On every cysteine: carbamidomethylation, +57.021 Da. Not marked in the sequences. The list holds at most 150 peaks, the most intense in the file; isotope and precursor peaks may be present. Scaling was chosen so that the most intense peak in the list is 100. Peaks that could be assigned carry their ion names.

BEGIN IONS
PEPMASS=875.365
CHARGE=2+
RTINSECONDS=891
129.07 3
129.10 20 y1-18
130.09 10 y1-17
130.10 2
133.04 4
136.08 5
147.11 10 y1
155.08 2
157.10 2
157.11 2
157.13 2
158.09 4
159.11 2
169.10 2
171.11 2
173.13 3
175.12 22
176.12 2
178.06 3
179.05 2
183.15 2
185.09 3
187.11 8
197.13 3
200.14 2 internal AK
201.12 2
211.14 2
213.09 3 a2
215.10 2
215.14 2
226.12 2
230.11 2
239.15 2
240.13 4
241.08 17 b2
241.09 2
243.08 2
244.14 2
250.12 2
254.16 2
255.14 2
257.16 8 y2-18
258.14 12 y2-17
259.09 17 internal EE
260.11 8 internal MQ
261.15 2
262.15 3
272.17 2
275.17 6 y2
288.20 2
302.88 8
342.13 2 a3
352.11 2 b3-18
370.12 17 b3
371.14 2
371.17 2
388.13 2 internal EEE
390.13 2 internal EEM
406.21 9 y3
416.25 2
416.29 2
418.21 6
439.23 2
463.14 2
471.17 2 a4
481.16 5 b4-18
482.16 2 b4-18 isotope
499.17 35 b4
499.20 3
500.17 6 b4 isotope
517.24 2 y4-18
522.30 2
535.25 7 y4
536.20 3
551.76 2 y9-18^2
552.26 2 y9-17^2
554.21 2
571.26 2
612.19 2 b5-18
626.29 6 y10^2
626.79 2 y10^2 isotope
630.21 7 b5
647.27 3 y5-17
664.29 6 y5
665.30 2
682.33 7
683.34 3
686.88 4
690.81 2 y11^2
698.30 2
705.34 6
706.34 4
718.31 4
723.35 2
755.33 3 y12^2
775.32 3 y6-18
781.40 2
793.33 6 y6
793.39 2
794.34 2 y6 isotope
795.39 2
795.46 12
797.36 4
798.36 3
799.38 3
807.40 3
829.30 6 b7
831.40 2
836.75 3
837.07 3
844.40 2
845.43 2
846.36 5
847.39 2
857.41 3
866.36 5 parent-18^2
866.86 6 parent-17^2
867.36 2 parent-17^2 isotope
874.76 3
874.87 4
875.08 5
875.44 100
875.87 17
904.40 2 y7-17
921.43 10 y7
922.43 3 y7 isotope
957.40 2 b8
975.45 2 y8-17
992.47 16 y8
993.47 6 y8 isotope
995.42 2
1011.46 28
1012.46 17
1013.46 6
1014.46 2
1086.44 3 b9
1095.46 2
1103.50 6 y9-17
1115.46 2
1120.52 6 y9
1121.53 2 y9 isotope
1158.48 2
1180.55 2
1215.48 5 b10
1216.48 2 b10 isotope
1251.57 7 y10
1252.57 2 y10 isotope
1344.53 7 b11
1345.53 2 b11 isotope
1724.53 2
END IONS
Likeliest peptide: [Gln->pyro-Glu]-QEEEMQAKEEEMQK
Chance of being right: 99%
PTMs: cyclisation to pyroglutamate on the N-terminus
Molecular formula: C70H112N18O30S2
Cleavages seen: 12 of 13
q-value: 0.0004
Measured neutral mass: 1748.715 Da
Order not fixed by the main ion series: Q1-E2

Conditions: The biological material was derived from Mus musculus. Digested with trypsin. For these measurements the instrument was Q Exactive and fragmentation was done by HCD.